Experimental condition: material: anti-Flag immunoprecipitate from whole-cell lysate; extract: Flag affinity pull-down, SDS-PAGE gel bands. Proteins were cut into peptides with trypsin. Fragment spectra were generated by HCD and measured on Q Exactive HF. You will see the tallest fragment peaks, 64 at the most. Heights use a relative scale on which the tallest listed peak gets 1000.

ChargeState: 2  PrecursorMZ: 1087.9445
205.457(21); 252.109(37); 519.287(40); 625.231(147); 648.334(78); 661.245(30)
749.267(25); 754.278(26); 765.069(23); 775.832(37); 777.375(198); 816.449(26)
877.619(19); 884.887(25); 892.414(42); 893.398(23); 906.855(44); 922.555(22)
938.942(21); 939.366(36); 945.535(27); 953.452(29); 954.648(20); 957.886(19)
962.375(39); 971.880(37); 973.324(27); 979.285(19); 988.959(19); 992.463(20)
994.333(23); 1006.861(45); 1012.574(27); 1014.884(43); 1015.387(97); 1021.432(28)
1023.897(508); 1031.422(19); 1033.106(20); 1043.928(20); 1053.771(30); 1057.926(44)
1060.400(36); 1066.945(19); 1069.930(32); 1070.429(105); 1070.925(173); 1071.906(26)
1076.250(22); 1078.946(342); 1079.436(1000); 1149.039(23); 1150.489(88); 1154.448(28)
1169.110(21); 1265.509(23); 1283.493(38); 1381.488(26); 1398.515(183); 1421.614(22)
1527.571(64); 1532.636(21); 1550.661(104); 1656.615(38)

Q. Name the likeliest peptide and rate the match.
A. NHSGNDERDEEDEERESK
Est. probability: 0.99

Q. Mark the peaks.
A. {"252.109": "b2+", "519.287": "y4+", "625.231": "b6+", "648.334": "y5+", "754.278": "b7+", "775.832": "y12++", "777.375": "y6+", "892.414": "y7+", "906.855": "b15++", "1014.884": "b17++", "1015.387": "b17++ M+1", "1021.432": "y8+", "1078.946": "precursor-H2O++", "1079.436": "precursor-NH3++", "1150.489": "y9+", "1154.448": "b10+", "1265.509": "y10+", "1283.493": "b11+", "1381.488": "b12-NH3+", "1398.515": "b12+", "1421.614": "y11+", "1527.571": "b13+", "1532.636": "y12-H2O+", "1550.661": "y12+", "1656.615": "b14+"}

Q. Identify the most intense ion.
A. The peak at m/z 1079.436 belongs to precursor-NH3++, i.e. the whole peptide after loss of ammonia.